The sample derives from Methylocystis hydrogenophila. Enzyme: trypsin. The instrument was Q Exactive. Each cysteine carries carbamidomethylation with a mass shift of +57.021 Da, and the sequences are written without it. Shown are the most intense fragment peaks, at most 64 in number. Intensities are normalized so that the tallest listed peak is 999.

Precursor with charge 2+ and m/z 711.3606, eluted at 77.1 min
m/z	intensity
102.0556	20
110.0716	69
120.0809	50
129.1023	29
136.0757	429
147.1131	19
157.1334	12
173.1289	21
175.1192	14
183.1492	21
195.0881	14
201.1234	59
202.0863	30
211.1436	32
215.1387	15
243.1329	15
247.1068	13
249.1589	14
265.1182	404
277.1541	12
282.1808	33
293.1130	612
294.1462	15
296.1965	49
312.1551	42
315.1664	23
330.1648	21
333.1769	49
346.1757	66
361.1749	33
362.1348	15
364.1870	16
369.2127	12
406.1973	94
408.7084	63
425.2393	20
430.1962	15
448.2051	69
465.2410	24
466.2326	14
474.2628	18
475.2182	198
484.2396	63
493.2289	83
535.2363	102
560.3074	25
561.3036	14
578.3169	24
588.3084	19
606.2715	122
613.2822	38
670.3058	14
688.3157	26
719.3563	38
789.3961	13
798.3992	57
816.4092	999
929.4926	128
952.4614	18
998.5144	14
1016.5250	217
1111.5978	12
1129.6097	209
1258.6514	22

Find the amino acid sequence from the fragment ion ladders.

From precursor m/z 711.3606 and charge 2+, the neutral mass comes to 1420.707 Da.

y ladder as read from the C-terminus, with water plus a proton (19.018) as the base:
y1 147.1131: +128.0953 = K
y(n) 333.1769: +186.0638 = a mass that would fit W, or A + D, or E + G
y(n) 448.2051: +115.0282 = D
y(n) 535.2363: +87.0312 = S
y(n) 606.2715: +71.0352 = A
y(n) 719.3563: +113.0848 = L/I
y(n) 816.4092: +97.0529 = P
y(n) 929.4926: +113.0834 = L/I
y(n) 1016.5250: +87.0324 = S
y(n) 1129.6097: +113.0847 = L/I
y(n) 1258.6514: +129.0417 = E
The last y ion falls 163.06 short of MH+, which corresponds to Y

Series: b; read from: N-terminus; start: a proton (1.007):
b2 293.1130: +292.1057 = a mass that would fit E + Y
b3 406.1973: +113.0843 = L/I
b4 493.2289: +87.0316 = S

So far the sequence reads YELSLPLASD<186.0638>K, with masses in place of the unread parts. Leu and Ile weigh the same, so both are written L.

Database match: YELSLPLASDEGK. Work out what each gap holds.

186.0638 = EG (calculated 186.064)
Its calculated mass is 1420.709 Da, and the precursor gives 1420.707.

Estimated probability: 99%
Ion assignments: E immonium 102.0556 | y1-H2O 129.1023 | Y immonium 136.0757 | y1 147.1131 | int. LS-CO 173.1289 | int. LP-CO 183.1492 | int. LS 201.1234 | int. LP 211.1436 | int. EL-CO 215.1387 | int. EL 243.1329 | a2 265.1182 | int. PLA 282.1808 | b2 293.1130 | int. ELS-H2O 312.1551 | y3-H2O 315.1664 | int. ELS 330.1648 | y3 333.1769 | int. PLAS 369.2127 | b3 406.1973 | y8 2+ 408.7084 | y4-H2O 430.1962 | y4 448.2051 | b4-H2O 475.2182 | int. PLASD 484.2396 | b4 493.2289 | y5 535.2363 | b5-H2O 588.3084 | y6 606.2715 | int. PLASDE 613.2822 | y7 719.3563 | y8-H2O 798.3992 | y8 816.4092 | y9 929.4926 | y10-H2O 998.5144 | y10 1016.5250 | y11-H2O 1111.5978 | y11 1129.6097 | y12 1258.6514